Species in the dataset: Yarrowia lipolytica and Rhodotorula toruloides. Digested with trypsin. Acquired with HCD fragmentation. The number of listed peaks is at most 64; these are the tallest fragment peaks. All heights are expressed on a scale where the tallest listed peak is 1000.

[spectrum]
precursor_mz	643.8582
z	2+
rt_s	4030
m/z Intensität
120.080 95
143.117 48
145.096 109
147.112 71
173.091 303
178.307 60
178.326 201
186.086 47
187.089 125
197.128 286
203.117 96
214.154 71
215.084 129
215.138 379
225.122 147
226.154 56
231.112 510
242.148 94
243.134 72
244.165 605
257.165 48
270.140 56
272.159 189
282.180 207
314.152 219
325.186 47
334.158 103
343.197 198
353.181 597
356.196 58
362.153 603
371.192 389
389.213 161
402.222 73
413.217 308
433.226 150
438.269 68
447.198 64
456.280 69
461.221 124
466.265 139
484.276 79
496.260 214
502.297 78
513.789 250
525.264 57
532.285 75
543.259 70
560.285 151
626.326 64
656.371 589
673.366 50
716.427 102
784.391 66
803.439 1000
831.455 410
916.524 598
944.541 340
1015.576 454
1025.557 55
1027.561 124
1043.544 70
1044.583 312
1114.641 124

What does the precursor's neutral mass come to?
Neutral mass = 2 × (m/z − 1.00728) = 1285.702 Da.

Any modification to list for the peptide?
No modifications to list.

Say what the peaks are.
{"120.080": "immonium F", "147.112": "y(1)", "186.086": "internal-GQ", "214.154": "internal-IQ-CO", "215.138": "a(2)", "225.122": "b(2)-H2O", "226.154": "y(2)-H2O", "242.148": "internal-IQ", "243.134": "b(2)", "244.165": "y(2)", "325.186": "internal-NIP", "343.197": "a(3)", "353.181": "b(3)-H2O", "371.192": "b(3)", "402.222": "y(7)++", "413.217": "internal-GQNI", "447.198": "internal-FGQN", "456.280": "a(4)", "466.265": "b(4)-H2O", "484.276": "b(4)", "656.371": "y(6)", "803.439": "y(7)", "916.524": "y(8)", "1027.561": "y(9)-NH3", "1043.544": "b(9)", "1044.583": "y(9)"}

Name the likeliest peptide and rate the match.
1) EIQIFGQNIPK 99%